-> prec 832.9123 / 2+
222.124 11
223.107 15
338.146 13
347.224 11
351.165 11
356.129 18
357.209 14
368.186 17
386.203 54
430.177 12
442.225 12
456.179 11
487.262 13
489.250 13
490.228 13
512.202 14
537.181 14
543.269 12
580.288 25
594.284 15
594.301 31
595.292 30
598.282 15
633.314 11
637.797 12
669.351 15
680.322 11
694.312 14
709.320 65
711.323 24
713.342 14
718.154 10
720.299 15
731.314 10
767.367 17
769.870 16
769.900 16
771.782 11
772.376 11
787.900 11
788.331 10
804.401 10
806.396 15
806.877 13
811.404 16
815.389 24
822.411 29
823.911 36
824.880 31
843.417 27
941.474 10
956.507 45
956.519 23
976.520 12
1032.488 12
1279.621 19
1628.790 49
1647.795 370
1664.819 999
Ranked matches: {"QKETQDLLN[Deamidated]SC[Carbamidomethyl]TVK": "moderate, 75%", "anything else": "very weak, 25%"}
Precursor neutral mass: 1663.810 Da
Labelled peaks:
- 1664.819: p
- 709.320: y6
- 386.203: b3
- 956.507: b8
- 823.911: p-H2O²⁺
- 822.411: y7
- 843.417: b7
- 1279.621: y11
- 368.186: b3-H2O
- 594.284: y5
- 598.282: b5-NH3
- 489.250: y4-H2O
- 490.228: y4-NH3
- 1032.488: y9-H2O
- 347.224: y3
- 804.401: y7-H2O

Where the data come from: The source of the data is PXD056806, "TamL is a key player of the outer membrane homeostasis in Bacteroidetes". The sample was prepared from Flavobacterium johnsoniae. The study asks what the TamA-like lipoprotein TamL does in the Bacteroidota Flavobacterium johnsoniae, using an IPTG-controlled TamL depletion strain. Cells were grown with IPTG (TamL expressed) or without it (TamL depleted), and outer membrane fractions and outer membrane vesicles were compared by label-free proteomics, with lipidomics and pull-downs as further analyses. Conditions of this sample: medium: CYE medium. The protein sample was treated with trypsin for digestion. Mass spectrometer used: timsTOF Pro.